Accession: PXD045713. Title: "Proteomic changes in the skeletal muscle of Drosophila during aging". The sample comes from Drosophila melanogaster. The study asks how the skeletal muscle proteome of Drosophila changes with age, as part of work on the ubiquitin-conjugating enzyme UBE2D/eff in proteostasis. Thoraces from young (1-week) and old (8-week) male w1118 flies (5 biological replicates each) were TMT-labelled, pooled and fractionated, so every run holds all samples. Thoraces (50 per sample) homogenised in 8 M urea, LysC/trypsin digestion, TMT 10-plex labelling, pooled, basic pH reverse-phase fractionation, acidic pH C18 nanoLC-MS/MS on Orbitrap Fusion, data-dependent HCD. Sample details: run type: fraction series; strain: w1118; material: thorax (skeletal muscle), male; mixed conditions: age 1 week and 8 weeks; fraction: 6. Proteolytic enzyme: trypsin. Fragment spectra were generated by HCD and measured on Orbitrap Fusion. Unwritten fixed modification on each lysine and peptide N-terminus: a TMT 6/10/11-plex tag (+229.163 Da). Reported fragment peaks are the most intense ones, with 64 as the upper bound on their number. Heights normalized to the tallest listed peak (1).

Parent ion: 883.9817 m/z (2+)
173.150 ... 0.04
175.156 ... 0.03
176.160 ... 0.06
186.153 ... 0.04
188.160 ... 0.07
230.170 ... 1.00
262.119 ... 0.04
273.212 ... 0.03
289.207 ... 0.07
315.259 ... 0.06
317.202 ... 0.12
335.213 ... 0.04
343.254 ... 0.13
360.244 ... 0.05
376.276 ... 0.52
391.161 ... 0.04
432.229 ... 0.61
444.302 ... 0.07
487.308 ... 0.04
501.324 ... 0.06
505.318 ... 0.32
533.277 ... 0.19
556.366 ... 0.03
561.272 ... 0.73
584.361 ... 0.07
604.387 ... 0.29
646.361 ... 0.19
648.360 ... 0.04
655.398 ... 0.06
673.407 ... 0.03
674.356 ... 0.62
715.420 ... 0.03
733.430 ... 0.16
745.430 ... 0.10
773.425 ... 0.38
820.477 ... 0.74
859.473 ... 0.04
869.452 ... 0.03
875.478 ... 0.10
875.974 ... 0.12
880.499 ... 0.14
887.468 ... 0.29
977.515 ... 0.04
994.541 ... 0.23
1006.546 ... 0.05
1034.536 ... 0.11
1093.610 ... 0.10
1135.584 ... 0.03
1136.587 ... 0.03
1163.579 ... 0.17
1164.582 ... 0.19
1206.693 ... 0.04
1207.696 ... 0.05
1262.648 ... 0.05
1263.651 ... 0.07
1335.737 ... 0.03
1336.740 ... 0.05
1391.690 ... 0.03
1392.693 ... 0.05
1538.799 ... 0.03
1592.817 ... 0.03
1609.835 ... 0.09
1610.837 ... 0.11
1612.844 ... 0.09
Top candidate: SDELVNFEVEK (confidence 0.99)
PTMs: only the fixed ones
Chemical formula: C73[13C]8H129N15[15N]2O26
Error: -0.9 ppm
Intensity explained: 78%
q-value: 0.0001
Neutral mass: 1765.949 Da
Peak labels: whole tag (230.170), b3 (561.272), b4 (674.356), b2 (432.229), y1 (376.276), b5 (773.425), y2 (505.318), y3 (604.387), b6 (887.468), y6 (994.541), a3 (533.277), b8 isotope (1164.582), a4 (646.361), b8 (1163.579), y4 (733.430), y5 (880.499), b1 (317.202), p-NH3^2 isotope (875.974), b7 (1034.536), a5 (745.430), y7 (1093.610), p-NH3^2 (875.478), b9 isotope (1263.651), a1 (289.207), b9 (1262.648), y8 isotope (1207.696), b10 isotope (1392.693), a7 (1006.546), a6 (859.473), y6-NH3 (977.515), internal-NFE (391.161), y8 (1206.693), internal-NF (262.119), y2-H2O (487.308), y4-H2O (715.420), b10 (1391.690), b6-H2O (869.452), a8 isotope (1136.587), a8 (1135.584), y9 (1335.737)